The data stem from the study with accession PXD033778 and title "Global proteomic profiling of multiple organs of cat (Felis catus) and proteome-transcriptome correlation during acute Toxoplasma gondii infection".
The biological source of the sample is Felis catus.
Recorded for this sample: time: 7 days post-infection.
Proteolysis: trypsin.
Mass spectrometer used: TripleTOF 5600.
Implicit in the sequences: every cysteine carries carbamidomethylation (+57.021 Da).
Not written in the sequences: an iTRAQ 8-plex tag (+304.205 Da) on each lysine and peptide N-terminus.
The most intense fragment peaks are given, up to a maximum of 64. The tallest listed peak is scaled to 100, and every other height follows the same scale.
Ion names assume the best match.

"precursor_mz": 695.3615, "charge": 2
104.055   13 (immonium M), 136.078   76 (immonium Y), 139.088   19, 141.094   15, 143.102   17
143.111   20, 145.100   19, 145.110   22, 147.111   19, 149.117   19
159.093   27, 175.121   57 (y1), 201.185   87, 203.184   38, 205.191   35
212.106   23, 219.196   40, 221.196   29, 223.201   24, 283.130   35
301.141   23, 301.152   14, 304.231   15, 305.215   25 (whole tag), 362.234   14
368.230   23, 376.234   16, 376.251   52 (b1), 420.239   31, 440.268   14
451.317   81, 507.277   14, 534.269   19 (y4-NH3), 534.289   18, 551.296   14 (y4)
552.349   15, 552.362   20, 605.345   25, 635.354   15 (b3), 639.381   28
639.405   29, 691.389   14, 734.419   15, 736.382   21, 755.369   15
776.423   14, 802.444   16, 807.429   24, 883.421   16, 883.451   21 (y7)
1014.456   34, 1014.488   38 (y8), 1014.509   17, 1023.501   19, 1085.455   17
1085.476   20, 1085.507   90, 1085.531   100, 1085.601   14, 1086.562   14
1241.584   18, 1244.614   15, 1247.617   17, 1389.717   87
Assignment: AMQGFYNVR
Conf.: 0.99
PTMs: only the fixed ones | Precursor mass error: -6.7 ppm | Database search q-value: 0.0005 | From protein: AB hydrolase-1 domain-containing protein (SERHL2, A0ABI7YL03) | Residues: 239-247